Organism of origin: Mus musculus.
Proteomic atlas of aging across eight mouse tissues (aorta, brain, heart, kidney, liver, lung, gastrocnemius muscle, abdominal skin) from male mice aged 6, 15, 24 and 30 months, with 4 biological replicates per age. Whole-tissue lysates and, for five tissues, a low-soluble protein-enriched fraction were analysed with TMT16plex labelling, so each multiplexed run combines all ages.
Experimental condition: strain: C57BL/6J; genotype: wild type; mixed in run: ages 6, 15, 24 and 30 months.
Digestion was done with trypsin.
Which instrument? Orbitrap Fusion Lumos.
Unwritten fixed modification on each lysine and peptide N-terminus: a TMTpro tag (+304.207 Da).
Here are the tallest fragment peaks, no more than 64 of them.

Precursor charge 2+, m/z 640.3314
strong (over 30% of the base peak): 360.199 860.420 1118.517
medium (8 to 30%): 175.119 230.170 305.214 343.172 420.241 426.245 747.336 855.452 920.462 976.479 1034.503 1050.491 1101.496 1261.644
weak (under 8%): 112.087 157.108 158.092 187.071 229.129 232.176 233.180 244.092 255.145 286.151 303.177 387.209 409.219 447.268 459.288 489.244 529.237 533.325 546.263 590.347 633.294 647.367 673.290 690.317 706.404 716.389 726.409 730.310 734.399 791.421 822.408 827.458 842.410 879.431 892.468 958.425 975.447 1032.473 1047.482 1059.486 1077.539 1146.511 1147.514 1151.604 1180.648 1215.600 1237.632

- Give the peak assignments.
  [(112.087, "Imm-R-NH3"), (157.108, "y1-H2O"), (158.092, "y1-NH3"), (175.119, "y1"), (187.071, "int. GE"), (229.129, "y2-NH3"), (244.092, "int. GEG"), (286.151, "y3-NH3"), (303.177, "y3"), (305.214, "tag ion"), (343.172, "y4-NH3"), (360.199, "y4"), (420.241, "b1"), (489.244, "y5"), (529.237, "y6-NH3"), (533.325, "b2"), (546.263, "y6"), (590.347, "b3"), (633.294, "y7"), (647.367, "b4"), (673.290, "y8-NH3"), (690.317, "y8"), (706.404, "a5"), (716.389, "b5-H2O"), (730.310, "y9-NH3"), (734.399, "b5"), (747.336, "y9"), (791.421, "b6"), (842.410, "y10-H2O"), (860.420, "y10"), (892.468, "a7"), (920.462, "b7"), (1034.503, "b9")]

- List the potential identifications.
  DLGGSGEGGAR (prob. 0.99)

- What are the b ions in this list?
  b1, b2, b3, b4, b5, b6, b7 and b9.

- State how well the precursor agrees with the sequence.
  By calculation the m/z is 640.3317, which means an error of -0.5 ppm.

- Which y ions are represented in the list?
  y1, y3, y4, y5, y6, y7, y8, y9 and y10.